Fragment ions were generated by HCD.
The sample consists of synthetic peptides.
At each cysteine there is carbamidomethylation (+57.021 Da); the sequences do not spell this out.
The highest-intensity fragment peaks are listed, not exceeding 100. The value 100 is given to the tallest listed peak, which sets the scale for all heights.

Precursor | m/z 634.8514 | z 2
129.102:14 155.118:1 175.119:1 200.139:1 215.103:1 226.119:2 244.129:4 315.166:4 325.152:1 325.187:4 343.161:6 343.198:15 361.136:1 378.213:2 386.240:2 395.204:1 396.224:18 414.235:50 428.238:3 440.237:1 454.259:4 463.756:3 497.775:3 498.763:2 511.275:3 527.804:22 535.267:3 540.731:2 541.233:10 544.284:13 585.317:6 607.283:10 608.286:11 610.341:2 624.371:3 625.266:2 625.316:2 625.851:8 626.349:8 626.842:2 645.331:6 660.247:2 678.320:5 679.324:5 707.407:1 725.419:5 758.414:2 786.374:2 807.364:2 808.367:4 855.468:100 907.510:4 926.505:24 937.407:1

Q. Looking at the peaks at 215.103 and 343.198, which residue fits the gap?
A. For a gap of 128.095, the match is lysine (K), with residue mass 128.095.

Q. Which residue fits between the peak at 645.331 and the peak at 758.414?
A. A difference of 113.083 is observed; it matches leucine or isoleucine (L/I), residue mass 113.084.

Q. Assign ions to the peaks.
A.
175.119  y1 +R
544.284  y5
645.331  y6 +T
758.414  y7 +L
855.468  y8 +P
428.238  y8^2
926.505  y9 +A
463.756  y9^2
527.804  y10^2 +K
585.317  y11^2 +D
215.103  b2 +VD
343.198  b3 +K
414.235  b4 +A
624.371  b6 +PL
725.419  b7 +T
325.187  b3-18
396.224  b4-18
707.407  b7-18
386.240  a4
625.851  prec-18^2
200.139  int. KA
244.129  int. DK
315.166  int. DKA
626.349  prec-18^2 M+1

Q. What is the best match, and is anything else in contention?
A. VDKAPLTPTGNR
Confidence: confident
Probable second peptide in the scan: ASDSPSLVAHQR (2+, m/z 634.32): b4 361.136, y3 440.237, y4 511.275, y5 610.341, y8 907.510